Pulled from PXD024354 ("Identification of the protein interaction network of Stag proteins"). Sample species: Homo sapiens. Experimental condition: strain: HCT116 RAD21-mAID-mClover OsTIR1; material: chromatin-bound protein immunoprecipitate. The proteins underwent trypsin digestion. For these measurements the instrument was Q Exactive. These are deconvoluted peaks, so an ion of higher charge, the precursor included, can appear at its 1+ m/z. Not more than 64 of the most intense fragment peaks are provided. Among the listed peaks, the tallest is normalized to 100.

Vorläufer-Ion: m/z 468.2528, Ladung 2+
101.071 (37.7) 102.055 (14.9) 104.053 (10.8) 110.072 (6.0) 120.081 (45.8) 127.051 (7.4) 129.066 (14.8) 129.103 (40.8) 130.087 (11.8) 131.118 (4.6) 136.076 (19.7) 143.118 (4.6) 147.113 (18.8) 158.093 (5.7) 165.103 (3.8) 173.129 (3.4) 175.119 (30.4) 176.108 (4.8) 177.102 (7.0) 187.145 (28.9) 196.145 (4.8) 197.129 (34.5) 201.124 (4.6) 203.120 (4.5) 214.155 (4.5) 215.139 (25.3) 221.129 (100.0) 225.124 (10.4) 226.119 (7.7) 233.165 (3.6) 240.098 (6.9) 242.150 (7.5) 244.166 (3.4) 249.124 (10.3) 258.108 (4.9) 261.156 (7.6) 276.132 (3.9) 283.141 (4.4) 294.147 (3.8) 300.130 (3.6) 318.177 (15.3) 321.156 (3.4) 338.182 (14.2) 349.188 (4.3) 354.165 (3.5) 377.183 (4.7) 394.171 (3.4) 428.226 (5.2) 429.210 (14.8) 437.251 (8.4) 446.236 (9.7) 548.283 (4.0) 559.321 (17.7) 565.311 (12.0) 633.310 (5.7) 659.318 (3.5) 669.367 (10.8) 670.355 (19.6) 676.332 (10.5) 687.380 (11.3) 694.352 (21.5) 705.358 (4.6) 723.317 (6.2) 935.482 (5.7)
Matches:
1. TFQIQGNK - 99%
Modified residues: none | Chemical formula: C41H66N12O13 | Monoisotopic mass: 934.4872 Da | Protein match: Helicase SRCAP (SRCAP, Q6ZRS2) | Protein positions: 1208-1215 | Protein's organism: Homo sapiens | Specificity: one end was not made by the enzyme | Stretches of unproven order: T1-F2
Assignments: immonium Q = 101.071, immonium F = 120.081, y1-H2O+ = 129.103, y1-NH3+ = 130.087, y1+ = 147.113, a2+ = 221.129, b2+ = 249.124, y2+ = 261.156, int QGN = 300.130, y3+ = 318.177, a3+ = 349.188, b3+ = 377.183, y4-H2O+ = 428.226, y4-NH3+ = 429.210, y4+ = 446.236, y5+ = 559.321, y6-NH3+ = 670.355, y6+ = 687.380